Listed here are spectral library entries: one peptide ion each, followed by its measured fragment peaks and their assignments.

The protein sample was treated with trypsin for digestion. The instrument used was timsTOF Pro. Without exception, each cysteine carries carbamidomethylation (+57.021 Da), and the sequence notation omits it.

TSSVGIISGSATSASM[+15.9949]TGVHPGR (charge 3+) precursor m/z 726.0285
[244.126]=378
[257.127]=322
[303.135]=531
[326.170]=333
[329.182]=1039
[329.193]=1937 y3
[331.159]=280 int(SSVG)
[341.141]=299
[347.188]=310
[357.174]=692 b4-H2O
[357.185]=632
[396.189]=438
[404.206]=303
[414.198]=404 b5-H2O
[422.278]=569
[430.176]=449
[432.206]=396 b5
[443.247]=310
[445.222]=632
[457.208]=355
[466.251]=1470 y4
[479.229]=359 y9++
[500.318]=325
[509.267]=1062
[516.292]=1504
[517.213]=280
[527.287]=845 b6-H2O
[531.144]=322
[535.632]=280
[545.296]=1047 b6
[546.609]=314
[558.261]=920 y11++
[595.220]=617
[603.768]=303
[608.717]=284
[610.358]=363
[618.844]=307
[621.339]=744
[627.293]=310
[630.266]=352
[630.385]=385
[644.309]=359 y13++
[644.807]=449 y13++ M+1
[654.189]=333
[657.322]=284
[664.304]=594
[678.814]=344 y14-H2O++
[681.717]=344
[682.312]=621
[684.340]=576 y15-CH4SO++
[687.276]=355
[687.823]=621 y14++
[688.330]=673 y14++ M+1
[695.301]=542
[698.837]=460
[705.277]=284
[707.332]=1058 y15-H2O++
[716.339]=2776 y15++
[720.025]=299 p-H2O+++
[722.310]=512
[723.387]=1608 y7
[727.857]=636
[728.347]=490
[735.381]=1343
[744.413]=415
[762.413]=756
[766.875]=363
[807.391]=894 y17-H2O++
[809.408]=886
[818.739]=318
[841.941]=288
[855.118]=307
[869.954]=1017
[870.436]=1294
[901.475]=337
[903.463]=337
[920.460]=307
[957.455]=901 y9
[985.485]=295 y21-H2O++
[1011.440]=471
[1028.492]=935 y10
[1051.544]=367
[1115.524]=1107 y11
[1190.510]=284
[1216.570]=2169 y12
[1259.530]=389
[1260.525]=434
[1431.664]=5566 y15
[1450.682]=1477
[1450.700]=1252
[1500.689]=1104 y16-H2O
[1518.694]=8418 y16
[1567.778]=1653 y17-CH4SO
[1595.756]=1212
[1631.776]=10000 y17
[1743.853]=1055
[1783.873]=658 y19-H2O
[1801.884]=6924 y19
[1882.956]=550 y20-H2O
[1987.986]=1548 y21
Posterior probability: 0.99

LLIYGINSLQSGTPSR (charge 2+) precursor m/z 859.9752
[199.180]=392 a2
[227.174]=1582 b2
[249.158]=406
[306.178]=504
[310.170]=290
[334.172]=430 int(IYG)
[340.258]=2629 b3
[359.201]=2413 y3
[397.279]=682
[408.319]=351
[410.238]=286
[411.207]=307
[419.265]=787
[430.275]=293
[447.259]=2213 int(LIYG)
[448.220]=682 int(YGIN)
[459.303]=293
[460.248]=965 y4
[475.328]=365 a4
[491.729]=280
[494.277]=314
[503.321]=726 b4
[515.323]=726
[517.271]=1656 y5
[519.275]=286
[524.211]=372
[532.348]=754 a5
[535.250]=375
[560.341]=1886 b5
[588.300]=430
[604.303]=3767 y6
[611.348]=365
[613.343]=709
[645.351]=276
[645.431]=307 a6
[657.358]=498
[666.339]=314
[669.395]=317
[672.829]=300
[673.425]=1490 b6
[674.383]=484
[681.350]=822 y13-H2O++
[701.362]=320
[727.345]=774
[732.359]=6299 y7
[738.388]=529
[741.907]=290
[744.393]=1111
[746.890]=2329 y14++
[748.395]=651
[760.409]=614
[763.428]=310
[781.421]=283
[787.464]=716 b7
[791.055]=314
[800.352]=392
[803.433]=617 y15++
[812.373]=331
[829.422]=283
[840.456]=341
[843.369]=665
[843.881]=590
[844.413]=334
[845.444]=3430 y8
[851.416]=481
[857.487]=297
[874.502]=920 b8
[876.510]=498
[914.467]=733 y9-H2O
[932.479]=3792 y9
[969.566]=610 b9-H2O
[976.514]=460
[1028.052]=348
[1028.502]=627 y10-H2O
[1046.519]=9502 y10
[1046.564]=280
[1099.623]=283
[1114.576]=566
[1115.634]=300 b10
[1159.599]=1558 y11
[1216.628]=7949 y12
[1307.639]=286
[1353.606]=327
[1361.672]=320 y13-H2O
[1362.656]=1770 y13-NH3
[1379.687]=10000 y13
[1492.776]=2725 y14
[1551.768]=709
[1700.917]=1613
[1702.768]=2742
[1717.748]=1098
[1717.941]=1951
[1718.855]=5503
[1720.773]=2046
[1721.935]=999
[1737.837]=556
[1962.949]=665
[2276.406]=450
[2558.283]=1023
[2579.295]=4902
Posterior probability: 0.99

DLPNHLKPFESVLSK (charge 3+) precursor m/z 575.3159
[202.122]=568
[234.145]=420 y2
[266.029]=406
[304.145]=765
[344.196]=684
[347.227]=859 y3
[349.155]=487
[374.169]=751 int(PFE)
[379.250]=386
[383.101]=399
[395.236]=467
[397.255]=568
[403.726]=677
[411.216]=460
[415.034]=494
[423.216]=562
[434.253]=420
[434.907]=568
[435.250]=406
[445.247]=379
[446.707]=602
[449.579]=589
[453.751]=521 y8++
[458.907]=460
[461.199]=629 int(PFES)
[462.244]=514 int(LPNH)
[473.247]=528
[482.257]=623
[489.770]=575
[491.259]=420
[493.286]=710 int(NHLK)
[493.935]=575
[495.644]=568
[496.259]=399
[499.944]=961
[501.334]=433
[504.511]=413
[504.765]=446
[510.773]=386
[511.593]=474
[518.801]=406
[525.767]=460
[533.334]=426 y5
[533.610]=460
[536.974]=629 y14+++
[538.799]=446
[543.283]=744
[544.310]=386
[545.644]=474
[549.274]=853
[553.293]=426
[555.816]=406
[558.284]=426
[561.307]=1887
[565.801]=453
[566.791]=406
[570.225]=602
[573.316]=460
[590.336]=818 int(PNHLK)
[591.331]=514
[593.826]=406
[595.166]=392
[596.328]=494
[600.280]=1150
[618.711]=609
[618.856]=460
[619.258]=413
[626.293]=467
[631.850]=616
[633.352]=636
[636.346]=636
[642.865]=3625 y11++
[645.357]=778 y6-NH3
[658.264]=460
[660.373]=541
[662.371]=1874 y6
[672.340]=433 b6-H2O
[673.364]=562
[677.803]=494
[682.370]=737
[683.359]=501
[689.367]=467 b12++
[704.359]=399
[722.914]=453
[731.401]=792
[737.388]=386 b13-NH3++
[739.902]=1354 y13-NH3++
[740.407]=1381 y13-NH3++ M+1
[800.443]=906 b7-H2O
[810.437]=1136
[834.457]=487
[888.487]=684 y8-H2O
[906.497]=3999 y8
[935.495]=467
[1034.578]=670 y9
[1035.590]=724 y9 M+1
[1131.609]=386
[1284.724]=6680 y11
[1398.769]=1414 y12
[1495.818]=10000 y13
Posterior probability: 0.99